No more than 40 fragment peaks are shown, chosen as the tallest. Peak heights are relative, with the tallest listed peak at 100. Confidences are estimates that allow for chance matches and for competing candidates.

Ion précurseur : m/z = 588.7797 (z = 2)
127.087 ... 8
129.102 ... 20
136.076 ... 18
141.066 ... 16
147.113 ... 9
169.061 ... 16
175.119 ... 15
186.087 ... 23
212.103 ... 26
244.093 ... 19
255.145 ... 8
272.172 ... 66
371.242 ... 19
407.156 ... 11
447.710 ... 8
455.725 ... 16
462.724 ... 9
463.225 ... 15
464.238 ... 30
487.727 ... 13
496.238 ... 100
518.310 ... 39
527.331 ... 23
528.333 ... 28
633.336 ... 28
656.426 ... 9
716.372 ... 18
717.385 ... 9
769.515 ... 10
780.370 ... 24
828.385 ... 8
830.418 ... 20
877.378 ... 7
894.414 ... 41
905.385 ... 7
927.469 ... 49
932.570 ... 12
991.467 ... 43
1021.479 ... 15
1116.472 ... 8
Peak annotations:
y1+ +R 175.12
y2+ +P 272.17
y3+ +V 371.24
y4+ +F 518.31
y5+ +D 633.34
y6+ +M[Oxidation] 780.37
y7+ +N 894.41
y7++ 447.71
y8+ +P 991.47
y8++ 496.24
b2+ +AN 186.09
b8+ 905.39
y6-CH4SO+ 716.37
y7-CH4SO+ 830.42
y8-CH4SO+ 927.47
y8-CH4SO++ 464.24
y8-NH3++ 487.73
b2-NH3+ 169.06
a3+ 255.15
internal NP 212.10
Proposed peptides:
* ANPNM[Oxidation]DFVPR | very high
Error: +4.7 ppm
Intensity explained: 69%
Backbone bonds with an ion: 8 of 9
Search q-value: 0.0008

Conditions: Experimental condition: organism: Pseudodiploria strigosa; material: coral nubbin (tissue with skeleton). Digestion protease: trypsin. Spectra were acquired on Orbitrap Fusion Lumos.